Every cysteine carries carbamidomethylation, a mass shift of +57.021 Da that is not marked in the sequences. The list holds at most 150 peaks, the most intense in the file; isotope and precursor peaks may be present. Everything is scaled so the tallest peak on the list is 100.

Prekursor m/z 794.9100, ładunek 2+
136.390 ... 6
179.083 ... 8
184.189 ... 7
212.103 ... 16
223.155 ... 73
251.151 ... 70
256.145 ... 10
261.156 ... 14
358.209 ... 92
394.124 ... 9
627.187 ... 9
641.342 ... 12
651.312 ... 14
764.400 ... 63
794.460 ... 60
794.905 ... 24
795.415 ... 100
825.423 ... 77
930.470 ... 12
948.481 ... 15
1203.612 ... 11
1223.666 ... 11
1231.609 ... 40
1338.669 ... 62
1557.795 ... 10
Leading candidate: HLN[Deamidated]GEVIPSPWPNK (confidence 0.90)
PTMs: deamidation on N3
Calculated monoisotopic mass: 1587.8045 Da
Matched intensity: 72%
Cleavages seen: 6 of 13
Species: Trichoplusia ni
Observed mass: 1587.805 Da
Stretches of unproven order: H1-L2, N3-V6, P8-S9, P10-W11, N13-K14
Assigned peaks:
- 212.103: int(PN)
- 223.155: a2
- 251.151: b2
- 261.156: y2
- 358.209: y3
- 641.342: y5
- 651.312: b6
- 764.400: b7
- 794.905: parent^2+
- 825.423: y7
- 930.470: b9-H2O
- 948.481: b9
- 1203.612: a11
- 1231.609: b11
- 1338.669: y12

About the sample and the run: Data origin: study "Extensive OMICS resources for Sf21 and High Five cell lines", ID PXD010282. Organisms in this study: Spodoptera frugiperda and Trichoplusia ni. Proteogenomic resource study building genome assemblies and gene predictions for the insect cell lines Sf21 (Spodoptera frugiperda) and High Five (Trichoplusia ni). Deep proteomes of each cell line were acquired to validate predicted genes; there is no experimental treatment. The sample: strain: High Five; material: cells; extract: tryptic peptides, high pH reversed-phase prefractionated; method: MaxQuant Andromeda peak list, HCD FTMS. Proteins were proteolysed with trypsin. Fragment m/z values are singly charged equivalents where a charge could be assigned, and as recorded otherwise.